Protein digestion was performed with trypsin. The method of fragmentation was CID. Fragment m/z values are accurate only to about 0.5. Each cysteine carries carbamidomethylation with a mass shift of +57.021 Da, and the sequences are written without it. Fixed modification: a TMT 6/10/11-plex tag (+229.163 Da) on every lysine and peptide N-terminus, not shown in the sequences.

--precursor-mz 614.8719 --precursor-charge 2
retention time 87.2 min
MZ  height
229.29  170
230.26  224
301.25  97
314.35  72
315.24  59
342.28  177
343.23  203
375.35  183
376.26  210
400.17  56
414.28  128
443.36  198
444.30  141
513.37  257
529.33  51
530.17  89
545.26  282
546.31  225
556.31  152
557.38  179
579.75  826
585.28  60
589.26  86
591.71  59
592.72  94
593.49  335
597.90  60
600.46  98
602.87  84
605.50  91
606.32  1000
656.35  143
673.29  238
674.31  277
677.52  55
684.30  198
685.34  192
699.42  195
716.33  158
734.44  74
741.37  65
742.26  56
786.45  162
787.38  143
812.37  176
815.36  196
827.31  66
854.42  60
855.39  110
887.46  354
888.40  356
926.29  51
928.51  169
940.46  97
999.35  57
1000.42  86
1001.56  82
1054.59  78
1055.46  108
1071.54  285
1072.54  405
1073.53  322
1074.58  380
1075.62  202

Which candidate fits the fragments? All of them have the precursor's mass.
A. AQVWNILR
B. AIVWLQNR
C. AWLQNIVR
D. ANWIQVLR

B - AIVWLQNR. Tally of matched b and y ions: 3 for A, 11 for B, 6 for C and 4 for D.

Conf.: 0.99
Explained peaks: b1 301.25, y3-17 400.17, b2 414.28, b3 513.37, y4 530.17, precursor-18^2 606.32, b4 699.42, y5 716.33, b5 812.37, y6 815.36, y7 928.51, b6 940.46, b7 1054.59